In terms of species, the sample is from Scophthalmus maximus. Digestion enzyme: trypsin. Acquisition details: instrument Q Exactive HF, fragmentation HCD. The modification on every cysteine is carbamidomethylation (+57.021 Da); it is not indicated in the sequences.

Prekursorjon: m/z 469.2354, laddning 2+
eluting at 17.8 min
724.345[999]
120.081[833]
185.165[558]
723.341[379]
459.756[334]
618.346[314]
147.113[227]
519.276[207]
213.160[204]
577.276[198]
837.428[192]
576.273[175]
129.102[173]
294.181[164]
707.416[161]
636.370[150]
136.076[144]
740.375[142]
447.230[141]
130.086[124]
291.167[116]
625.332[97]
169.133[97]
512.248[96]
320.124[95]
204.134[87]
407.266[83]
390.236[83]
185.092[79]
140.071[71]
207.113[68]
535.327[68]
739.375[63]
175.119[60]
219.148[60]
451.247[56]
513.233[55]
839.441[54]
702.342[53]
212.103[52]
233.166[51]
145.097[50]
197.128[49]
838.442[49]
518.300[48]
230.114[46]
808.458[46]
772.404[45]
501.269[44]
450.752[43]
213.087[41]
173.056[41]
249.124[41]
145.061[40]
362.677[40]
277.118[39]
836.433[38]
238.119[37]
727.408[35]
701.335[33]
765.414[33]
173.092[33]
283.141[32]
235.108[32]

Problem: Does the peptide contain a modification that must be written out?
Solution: No modification to report.

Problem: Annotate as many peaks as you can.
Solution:
m/z 120.08: Imm-F
m/z 129.10: y1-H2O
m/z 130.09: y1-NH3
m/z 145.06: a2
m/z 147.11: y1
m/z 173.06: b2
m/z 204.13: y2
m/z 291.17: y3
m/z 320.12: b3
m/z 390.24: y4
m/z 501.27: y5-H2O
m/z 519.28: y5
m/z 618.35: y6
m/z 765.41: y7

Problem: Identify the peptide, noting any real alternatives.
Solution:
#1 DGFVEVSGK (prob. 0.99)
Probable co-eluting peptide: QTATQLFK, charge 2, m/z 468.76; its peaks: b2 230.11, y2 294.18, y3 407.27, y4 535.33, y5 636.37, y7 808.46